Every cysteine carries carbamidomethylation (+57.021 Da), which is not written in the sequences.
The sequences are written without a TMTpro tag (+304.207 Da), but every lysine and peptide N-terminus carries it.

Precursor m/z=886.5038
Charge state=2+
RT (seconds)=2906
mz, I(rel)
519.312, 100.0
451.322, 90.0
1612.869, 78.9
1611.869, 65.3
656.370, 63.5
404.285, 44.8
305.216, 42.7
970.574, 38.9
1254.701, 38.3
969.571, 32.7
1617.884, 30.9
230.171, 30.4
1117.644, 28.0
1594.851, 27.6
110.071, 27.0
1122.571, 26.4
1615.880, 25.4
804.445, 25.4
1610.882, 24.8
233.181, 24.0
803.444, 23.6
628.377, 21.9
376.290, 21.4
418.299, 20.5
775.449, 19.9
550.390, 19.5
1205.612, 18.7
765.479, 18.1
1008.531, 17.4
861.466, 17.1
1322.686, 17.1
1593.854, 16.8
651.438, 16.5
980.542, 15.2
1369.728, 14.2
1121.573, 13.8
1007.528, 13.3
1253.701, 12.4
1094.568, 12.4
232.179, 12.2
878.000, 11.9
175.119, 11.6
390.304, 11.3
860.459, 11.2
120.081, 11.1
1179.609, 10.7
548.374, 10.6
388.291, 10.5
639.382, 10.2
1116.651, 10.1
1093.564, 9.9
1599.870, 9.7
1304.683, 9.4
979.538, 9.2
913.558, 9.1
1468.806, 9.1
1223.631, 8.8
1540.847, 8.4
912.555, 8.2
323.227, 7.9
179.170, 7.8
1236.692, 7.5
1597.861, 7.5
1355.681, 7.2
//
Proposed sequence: VDHFGFNTVK [near certain]
Modified residues: only the fixed ones
Precursor error: +0.9 ppm
Share of listed intensity explained: 48%
Backbone bonds with an ion: 9 of 9
Protein match: Lysosomal Pro-X carboxypeptidase (PRCP, P42785)
Species: Homo sapiens
Observed mass: 1770.993 Da
Interpreted peaks: y1 (451.322), y2 (550.390), y3 (651.438), y4 (765.479), y5 (912.555), y6 (969.571), y7 (1116.651), y8 (1253.701), b1 (404.285), b2 (519.312), b3 (656.370), b4 (803.444), b5 (860.459), b6 (1007.528), b7 (1121.573), a1 (376.290), a3 (628.377), a4 (775.449), a6 (979.538), p-NH3 2+ (878.000), immonium H (110.071), immonium F (120.081), tag ion (305.216), y5 isotope (913.558), y6 isotope (970.574)

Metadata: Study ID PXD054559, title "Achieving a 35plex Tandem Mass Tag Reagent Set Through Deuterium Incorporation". Source species: Homo sapiens. Sample conditions: material: cells. Digestion: trypsin. The method of fragmentation was HCD.